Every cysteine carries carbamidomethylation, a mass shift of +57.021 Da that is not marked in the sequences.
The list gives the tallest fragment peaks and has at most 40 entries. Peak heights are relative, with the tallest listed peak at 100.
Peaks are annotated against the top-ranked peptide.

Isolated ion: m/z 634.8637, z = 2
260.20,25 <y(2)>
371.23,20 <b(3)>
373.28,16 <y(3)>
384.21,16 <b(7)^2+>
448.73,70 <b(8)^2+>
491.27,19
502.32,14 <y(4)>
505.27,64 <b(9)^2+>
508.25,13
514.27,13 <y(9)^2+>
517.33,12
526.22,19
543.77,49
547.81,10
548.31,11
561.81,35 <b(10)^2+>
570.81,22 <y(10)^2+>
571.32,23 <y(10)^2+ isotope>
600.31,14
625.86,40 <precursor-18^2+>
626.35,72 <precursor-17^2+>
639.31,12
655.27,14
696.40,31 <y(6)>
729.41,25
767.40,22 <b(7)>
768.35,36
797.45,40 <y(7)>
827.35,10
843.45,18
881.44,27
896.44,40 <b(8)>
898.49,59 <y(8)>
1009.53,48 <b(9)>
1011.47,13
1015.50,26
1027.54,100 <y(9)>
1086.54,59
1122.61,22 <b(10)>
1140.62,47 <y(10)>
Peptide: KLETTGHEILK
Estimated probability: 99%
Not ruled out: n/a
Modified residues: none
Chemical formula: C56H97N15O18
Bonds covered: 9 of 10
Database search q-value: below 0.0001

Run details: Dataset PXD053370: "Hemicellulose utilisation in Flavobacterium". Sample: Flavobacterium sp. F52. Recorded for this sample: material: whole cells; medium: minimal A medium with glucose. The proteins underwent trypsin digestion. Mass spectrometer: Orbitrap Fusion.